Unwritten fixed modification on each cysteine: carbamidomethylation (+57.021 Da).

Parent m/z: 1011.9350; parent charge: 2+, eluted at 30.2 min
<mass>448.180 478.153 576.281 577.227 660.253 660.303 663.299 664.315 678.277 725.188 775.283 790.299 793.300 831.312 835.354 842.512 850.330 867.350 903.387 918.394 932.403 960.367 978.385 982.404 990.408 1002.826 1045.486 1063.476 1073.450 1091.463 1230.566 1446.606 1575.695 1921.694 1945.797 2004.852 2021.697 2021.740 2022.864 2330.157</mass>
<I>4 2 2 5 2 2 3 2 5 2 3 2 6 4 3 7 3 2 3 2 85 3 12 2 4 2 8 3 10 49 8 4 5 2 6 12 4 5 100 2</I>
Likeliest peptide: TSCVETDGQIPGDSQTDGR (prob. 99%)
PTMs: only the fixed ones; Molecular formula: C78H127N25O36S; Theoretical neutral mass: 2021.8596 Da; Precursor mass error: -2.1 ppm; Matched intensity: 82%; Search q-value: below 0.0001; Measured neutral mass: 2021.855 Da
Peak identities: 448.180 = b4+; 576.281 = y5+; 577.227 = b5+; 660.253 = b6-H2O+; 663.299 = y6+; 678.277 = b6+; 775.283 = b7-H2O+; 793.300 = b7+; 835.354 = y8+; 850.330 = b8+; 932.403 = y9+; 960.367 = b9-H2O+; 978.385 = b9+; 1045.486 = y10+; 1063.476 = a10+; 1073.450 = b10-H2O+; 1091.463 = b10+; 1230.566 = y12+; 1575.695 = y15+; 2022.864 = prec+

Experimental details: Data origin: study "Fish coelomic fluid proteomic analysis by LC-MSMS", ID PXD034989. Protease used: trypsin. The instrument used was timsTOF Pro.